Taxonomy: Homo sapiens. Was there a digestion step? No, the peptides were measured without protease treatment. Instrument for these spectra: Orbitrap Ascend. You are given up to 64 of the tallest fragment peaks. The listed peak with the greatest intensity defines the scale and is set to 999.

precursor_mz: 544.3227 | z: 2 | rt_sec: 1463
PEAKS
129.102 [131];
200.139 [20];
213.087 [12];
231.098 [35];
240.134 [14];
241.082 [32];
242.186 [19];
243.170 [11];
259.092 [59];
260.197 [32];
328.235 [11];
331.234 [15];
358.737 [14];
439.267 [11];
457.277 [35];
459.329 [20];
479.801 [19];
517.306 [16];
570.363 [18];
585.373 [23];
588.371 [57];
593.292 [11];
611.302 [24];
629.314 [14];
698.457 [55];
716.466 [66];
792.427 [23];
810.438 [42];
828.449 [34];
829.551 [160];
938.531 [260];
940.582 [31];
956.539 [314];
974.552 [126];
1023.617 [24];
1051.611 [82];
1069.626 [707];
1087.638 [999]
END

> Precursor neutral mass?
1086.631 Da; that is (m/z − 1.00728) times 2.

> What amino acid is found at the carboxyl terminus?
The residue is leucine or isoleucine (L/I).

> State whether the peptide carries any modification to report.
No modifications to list.

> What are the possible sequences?
#1 EELKEKAKI	99%

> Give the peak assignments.
ion	m/z
y2 +KI	260.197
y3 +A	331.234
y4 +K	459.329
y5 +E	588.371
y6 +K	716.466
y6^2+	358.737
y7 +L	829.551
y8^2+ +E	479.801
b2 +EE	259.092
b5 +LKE	629.314
b7 +KA	828.449
b8 +K	956.539
y2-H2O	242.186
y2-NH3	243.170
y5-H2O	570.363
y6-H2O	698.457
y8-H2O	940.582
b2-H2O	241.082
b5-H2O	611.302
b7-H2O	810.438
b8-H2O	938.531
a2	231.098
prec	1087.638
KAK internal	328.235
KEKA internal	457.277

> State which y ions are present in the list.
y2, y3, y4, y5, y6, y7 and y8.

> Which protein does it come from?
Nucleosome assembly protein 1-like 1 (NAP1L1, P55209), residues 144 to 152.

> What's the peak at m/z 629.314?
The signal at m/z 629.314 is annotated b5: the first 5 residues (EELKE), charge 1+.

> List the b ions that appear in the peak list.
b2, b5, b7 and b8.